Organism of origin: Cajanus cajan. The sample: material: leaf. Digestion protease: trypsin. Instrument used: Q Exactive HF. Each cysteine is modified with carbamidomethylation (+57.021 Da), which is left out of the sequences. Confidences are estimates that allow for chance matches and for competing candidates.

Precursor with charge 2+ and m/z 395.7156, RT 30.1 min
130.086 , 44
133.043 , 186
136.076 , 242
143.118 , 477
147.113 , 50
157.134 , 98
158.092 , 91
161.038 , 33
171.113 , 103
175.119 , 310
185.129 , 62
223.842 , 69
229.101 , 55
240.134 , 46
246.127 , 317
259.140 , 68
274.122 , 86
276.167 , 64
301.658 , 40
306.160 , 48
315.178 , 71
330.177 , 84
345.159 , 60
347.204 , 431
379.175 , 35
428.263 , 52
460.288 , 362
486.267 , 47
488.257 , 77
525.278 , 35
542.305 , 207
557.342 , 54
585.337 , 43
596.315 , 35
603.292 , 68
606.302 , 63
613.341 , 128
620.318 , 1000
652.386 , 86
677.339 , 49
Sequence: AVCIATR (firm)
Modified residues: only the fixed ones
Formula: C32H59N11O10S
Precursor mass error: -0.1 ppm
Precursor neutral mass: 789.417 Da
Peak identities:
130.086 , 44 [unknown]
133.043 , 186 [imm(C(cam))]
136.076 , 242 [unknown]
143.118 , 477 [a2+]
147.113 , 50 [unknown]
157.134 , 98 [IA-CO internal]
158.092 , 91 [y1-NH3+]
161.038 , 33 [unknown]
171.113 , 103 [b2+]
175.119 , 310 [y1+]
185.129 , 62 [IA internal]
223.842 , 69 [unknown]
229.101 , 55 [unknown]
240.134 , 46 [unknown]
246.127 , 317 [CI-CO internal]
259.140 , 68 [y2-NH3+]
274.122 , 86 [CI internal]
276.167 , 64 [y2+]
301.658 , 40 [y5-H2O++]
306.160 , 48 [unknown]
315.178 , 71 [unknown]
330.177 , 84 [y3-NH3+]
345.159 , 60 [CIA internal]
347.204 , 431 [y3+]
379.175 , 35 [unknown]
428.263 , 52 [unknown]
460.288 , 362 [y4+]
486.267 , 47 [unknown]
488.257 , 77 [unknown]
525.278 , 35 [unknown]
542.305 , 207 [unknown]
557.342 , 54 [unknown]
585.337 , 43 [unknown]
596.315 , 35 [unknown]
603.292 , 68 [y5-NH3+]
606.302 , 63 [unknown]
613.341 , 128 [unknown]
620.318 , 1000 [y5+]
652.386 , 86 [unknown]
677.339 , 49 [unknown]